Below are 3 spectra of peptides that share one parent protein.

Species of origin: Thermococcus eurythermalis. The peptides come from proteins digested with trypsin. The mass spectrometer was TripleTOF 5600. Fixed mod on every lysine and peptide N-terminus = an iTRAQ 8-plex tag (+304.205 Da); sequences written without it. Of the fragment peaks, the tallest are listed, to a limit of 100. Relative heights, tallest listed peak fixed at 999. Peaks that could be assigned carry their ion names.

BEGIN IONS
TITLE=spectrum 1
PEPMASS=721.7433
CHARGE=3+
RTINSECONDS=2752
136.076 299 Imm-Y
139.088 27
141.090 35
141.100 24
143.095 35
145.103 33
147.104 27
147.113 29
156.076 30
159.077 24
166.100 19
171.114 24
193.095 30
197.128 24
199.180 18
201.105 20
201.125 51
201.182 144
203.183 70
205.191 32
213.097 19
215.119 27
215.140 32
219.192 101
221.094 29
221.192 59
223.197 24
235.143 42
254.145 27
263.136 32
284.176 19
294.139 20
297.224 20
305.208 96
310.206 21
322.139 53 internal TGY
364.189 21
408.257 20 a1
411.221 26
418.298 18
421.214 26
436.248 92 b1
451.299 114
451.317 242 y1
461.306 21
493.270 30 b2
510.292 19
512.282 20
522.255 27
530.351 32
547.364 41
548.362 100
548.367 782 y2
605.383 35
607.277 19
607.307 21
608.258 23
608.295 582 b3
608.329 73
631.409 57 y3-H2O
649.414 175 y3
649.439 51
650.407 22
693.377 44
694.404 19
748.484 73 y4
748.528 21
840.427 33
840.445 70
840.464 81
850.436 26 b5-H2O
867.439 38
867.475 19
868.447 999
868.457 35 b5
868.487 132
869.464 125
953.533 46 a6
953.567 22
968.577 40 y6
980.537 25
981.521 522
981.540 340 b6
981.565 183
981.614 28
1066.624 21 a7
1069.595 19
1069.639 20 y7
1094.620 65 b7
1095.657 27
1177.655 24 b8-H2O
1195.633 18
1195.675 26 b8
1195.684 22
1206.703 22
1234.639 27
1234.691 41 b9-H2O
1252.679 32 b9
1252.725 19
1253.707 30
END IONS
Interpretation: MGDLFLITGYVTPK
Probability: 99%
Could also be: none close

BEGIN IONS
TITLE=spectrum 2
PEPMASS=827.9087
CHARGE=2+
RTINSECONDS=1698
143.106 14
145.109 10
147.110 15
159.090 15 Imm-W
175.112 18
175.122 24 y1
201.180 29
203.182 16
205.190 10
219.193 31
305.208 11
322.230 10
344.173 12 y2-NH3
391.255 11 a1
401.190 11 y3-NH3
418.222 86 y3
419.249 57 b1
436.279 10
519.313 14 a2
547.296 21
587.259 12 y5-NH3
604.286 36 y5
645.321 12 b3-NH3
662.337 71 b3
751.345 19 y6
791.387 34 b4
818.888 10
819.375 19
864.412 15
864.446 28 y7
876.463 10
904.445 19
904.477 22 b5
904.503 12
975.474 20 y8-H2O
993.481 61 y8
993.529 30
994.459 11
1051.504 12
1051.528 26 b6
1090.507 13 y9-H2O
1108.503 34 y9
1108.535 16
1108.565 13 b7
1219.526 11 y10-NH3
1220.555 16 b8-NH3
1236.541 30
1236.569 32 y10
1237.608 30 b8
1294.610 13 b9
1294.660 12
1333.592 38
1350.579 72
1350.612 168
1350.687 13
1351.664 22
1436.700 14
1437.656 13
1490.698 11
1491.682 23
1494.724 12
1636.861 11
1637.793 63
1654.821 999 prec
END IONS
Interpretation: NQDELFGEGWR
Probability: 99%
Could also be: none close

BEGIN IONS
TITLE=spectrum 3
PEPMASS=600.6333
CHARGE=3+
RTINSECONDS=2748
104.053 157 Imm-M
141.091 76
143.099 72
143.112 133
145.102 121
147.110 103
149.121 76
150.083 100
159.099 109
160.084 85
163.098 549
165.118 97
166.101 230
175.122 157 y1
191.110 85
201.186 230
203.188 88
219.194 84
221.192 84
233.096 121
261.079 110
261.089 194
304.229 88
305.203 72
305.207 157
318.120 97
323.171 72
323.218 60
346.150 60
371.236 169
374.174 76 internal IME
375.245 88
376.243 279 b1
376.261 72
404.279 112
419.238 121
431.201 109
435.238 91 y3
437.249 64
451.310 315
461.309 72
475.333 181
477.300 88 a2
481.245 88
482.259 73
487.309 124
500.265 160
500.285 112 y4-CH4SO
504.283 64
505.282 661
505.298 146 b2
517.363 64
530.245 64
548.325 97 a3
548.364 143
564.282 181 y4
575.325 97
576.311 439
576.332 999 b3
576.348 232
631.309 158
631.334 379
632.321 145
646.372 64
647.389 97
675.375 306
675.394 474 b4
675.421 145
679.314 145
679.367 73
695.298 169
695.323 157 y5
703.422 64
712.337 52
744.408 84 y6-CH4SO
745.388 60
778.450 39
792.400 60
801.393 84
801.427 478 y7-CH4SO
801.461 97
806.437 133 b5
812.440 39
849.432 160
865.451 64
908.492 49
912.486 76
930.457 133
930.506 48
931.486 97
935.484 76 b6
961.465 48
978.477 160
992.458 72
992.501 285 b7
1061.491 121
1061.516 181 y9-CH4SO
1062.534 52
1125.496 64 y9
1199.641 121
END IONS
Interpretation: AEAVMEGIMEIM(ox)R
Probability: 98%
Could also be: none close

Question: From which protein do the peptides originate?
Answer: NADH dehydrogenase (TEU_08455, A0A097QV54).

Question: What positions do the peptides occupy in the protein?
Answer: MGDLFLITGYVTPK (66-79), AEAVMEGIMEIMR (137-149), NQDELFGEGWR (172-182).

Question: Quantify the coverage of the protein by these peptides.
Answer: Coverage by residue: 38 of 193 (20%).